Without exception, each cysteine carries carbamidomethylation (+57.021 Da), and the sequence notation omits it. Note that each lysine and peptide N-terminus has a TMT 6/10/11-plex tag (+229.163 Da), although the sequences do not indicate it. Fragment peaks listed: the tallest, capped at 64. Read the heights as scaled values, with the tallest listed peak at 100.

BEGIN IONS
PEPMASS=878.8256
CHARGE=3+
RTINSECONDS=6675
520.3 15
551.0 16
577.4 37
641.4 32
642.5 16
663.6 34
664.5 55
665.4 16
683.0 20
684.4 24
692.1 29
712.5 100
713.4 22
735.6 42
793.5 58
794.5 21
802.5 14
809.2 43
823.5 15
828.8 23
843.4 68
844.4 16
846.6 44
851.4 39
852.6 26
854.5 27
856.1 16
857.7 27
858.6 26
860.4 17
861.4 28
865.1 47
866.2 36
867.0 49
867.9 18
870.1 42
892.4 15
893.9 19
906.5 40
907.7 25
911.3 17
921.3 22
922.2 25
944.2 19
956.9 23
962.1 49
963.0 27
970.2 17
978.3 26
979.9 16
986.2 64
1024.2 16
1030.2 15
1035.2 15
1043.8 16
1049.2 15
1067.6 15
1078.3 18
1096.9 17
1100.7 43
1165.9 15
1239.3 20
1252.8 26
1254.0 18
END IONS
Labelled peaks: y3 +SGK 520.3 | y4 +G 577.4 | y5 +S 664.5 | y6 +E 793.5 | y7 +L 906.5 | y9 +GH 1100.7 | y9(2+) 551.0 | y11(2+) +PQ 663.6 | y12(2+) +G 692.1 | y13(2+) +S 735.6 | y15(2+) +SV 828.8 | y18(2+) +PGL 962.1 | b4 641.4 | b5 +A 712.5 | b10 1165.9 | b11 +S 1252.8 | b16(2+) 865.1 | b18(2+) +LE 986.2 | b16-H2O(2+) 856.1 | b20-H2O(2+) 1049.2 | b4 iso1 642.5 | y5 iso1 665.4 | b5 iso1 713.4 | y6 iso1 794.5 | y7 iso1 907.7
Proposed peptide: IGLQAPGLSVSGPQGHLESGSGK - high
PTMs: only the fixed ones | Calculated mass: 2633.4543 Da | Mass error: +0.3 ppm | Share of listed intensity explained: 47% | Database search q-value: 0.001 | Observed mass: 2633.455 Da

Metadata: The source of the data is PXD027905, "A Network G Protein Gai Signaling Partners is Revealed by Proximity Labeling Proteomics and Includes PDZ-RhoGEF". The biological material was derived from Homo sapiens. Digestion: trypsin. Mass spectrometer: Orbitrap Fusion. Fragmentation method: CID. Fragments were measured at unit resolution, so match them within 0.5 m/z.